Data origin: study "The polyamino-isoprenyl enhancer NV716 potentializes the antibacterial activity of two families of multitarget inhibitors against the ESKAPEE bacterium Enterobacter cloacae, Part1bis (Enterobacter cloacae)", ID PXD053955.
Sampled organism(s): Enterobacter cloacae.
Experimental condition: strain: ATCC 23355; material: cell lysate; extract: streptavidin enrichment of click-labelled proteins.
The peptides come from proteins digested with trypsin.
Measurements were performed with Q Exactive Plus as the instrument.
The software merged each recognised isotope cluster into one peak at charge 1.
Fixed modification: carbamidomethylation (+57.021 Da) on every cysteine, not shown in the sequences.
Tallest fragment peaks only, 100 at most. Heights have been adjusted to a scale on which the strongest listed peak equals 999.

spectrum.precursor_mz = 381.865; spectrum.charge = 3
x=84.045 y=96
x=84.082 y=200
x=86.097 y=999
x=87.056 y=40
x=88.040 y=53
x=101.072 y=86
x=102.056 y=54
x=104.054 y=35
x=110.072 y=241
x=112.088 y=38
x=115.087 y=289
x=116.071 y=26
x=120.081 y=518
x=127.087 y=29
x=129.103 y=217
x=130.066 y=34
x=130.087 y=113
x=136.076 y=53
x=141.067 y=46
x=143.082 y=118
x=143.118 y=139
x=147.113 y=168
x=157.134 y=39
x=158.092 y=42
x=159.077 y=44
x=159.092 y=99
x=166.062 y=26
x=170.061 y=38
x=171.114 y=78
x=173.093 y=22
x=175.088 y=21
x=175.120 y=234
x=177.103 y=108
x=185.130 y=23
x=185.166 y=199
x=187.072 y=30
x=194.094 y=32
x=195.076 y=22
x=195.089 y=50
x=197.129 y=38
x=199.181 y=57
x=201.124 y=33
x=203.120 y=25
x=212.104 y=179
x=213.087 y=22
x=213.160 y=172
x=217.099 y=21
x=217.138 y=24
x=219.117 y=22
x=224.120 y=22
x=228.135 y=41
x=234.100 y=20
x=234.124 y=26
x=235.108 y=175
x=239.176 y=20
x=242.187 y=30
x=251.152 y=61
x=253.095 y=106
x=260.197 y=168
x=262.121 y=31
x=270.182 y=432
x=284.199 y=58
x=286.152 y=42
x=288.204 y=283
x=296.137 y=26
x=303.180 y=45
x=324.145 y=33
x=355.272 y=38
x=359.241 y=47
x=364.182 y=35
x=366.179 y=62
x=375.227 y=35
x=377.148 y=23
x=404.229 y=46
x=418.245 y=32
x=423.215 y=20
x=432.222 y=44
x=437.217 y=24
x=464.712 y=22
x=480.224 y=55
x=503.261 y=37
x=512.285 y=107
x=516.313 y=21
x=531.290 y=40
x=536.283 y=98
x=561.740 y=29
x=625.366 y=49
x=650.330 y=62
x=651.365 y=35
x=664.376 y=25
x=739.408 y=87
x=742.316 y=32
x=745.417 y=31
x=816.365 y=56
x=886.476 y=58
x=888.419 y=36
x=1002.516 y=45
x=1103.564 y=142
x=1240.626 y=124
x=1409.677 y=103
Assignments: 147.11 (y1 +K), 260.20 (y2 +I), 375.23 (y3 +D), 512.29 (y4 +H), 625.37 (y5 +I), 739.41 (y6 +N), 886.48 (y7 +F), 143.08 (b2 +AA), 129.10 (y1-H2O), 130.09 (y1-NH3), 242.19 (y2-H2O), 115.09 (a2), 366.18 (internal IHD), 377.15 (internal DFN), 480.22 (internal NIHD), 84.08 (K-NH3 immonium), 86.10 (L/I immonium), 87.06 (N immonium), 88.04 (D immonium), 110.07 (H immonium), 120.08 (F immonium)
Likeliest peptide: AADFNIHDIK (0.99)
Modifications: none
Chemical formula: C51H78N14O16
Calculated monoisotopic mass: 1142.5720 Da
Explained intensity: 42%
Bonds covered: 8 of 9
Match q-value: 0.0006
Measured neutral mass: 1142.573 Da
Residues the ladder does not order: none